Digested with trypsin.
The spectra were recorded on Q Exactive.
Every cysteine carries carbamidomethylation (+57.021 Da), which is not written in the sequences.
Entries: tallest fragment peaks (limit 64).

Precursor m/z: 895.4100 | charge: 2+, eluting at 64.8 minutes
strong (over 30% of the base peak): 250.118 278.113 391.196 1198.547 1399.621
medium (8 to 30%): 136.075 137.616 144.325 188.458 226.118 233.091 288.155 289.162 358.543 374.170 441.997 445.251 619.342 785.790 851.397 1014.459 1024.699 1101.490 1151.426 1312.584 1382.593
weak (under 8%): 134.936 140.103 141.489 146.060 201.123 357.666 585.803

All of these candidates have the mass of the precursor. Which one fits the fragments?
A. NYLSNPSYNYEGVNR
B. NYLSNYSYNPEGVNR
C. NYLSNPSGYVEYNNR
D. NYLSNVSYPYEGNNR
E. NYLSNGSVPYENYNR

Selected: A, NYLSNPSYNYEGVNR. The b and y ion matches total 10 for A, 7 for B, 8 for C, 6 for D and 6 for E.

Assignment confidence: 99%
Marked peaks:
136.075,imm. Y
201.123,LS internal
250.118,a2
278.113,b2
289.162,y2
374.170,b3-NH3
391.196,b3
445.251,y4
851.397,y7
1014.459,y8
1101.490,y9
1198.547,y10
1312.584,y11
1382.593,y12-NH3
1399.621,y12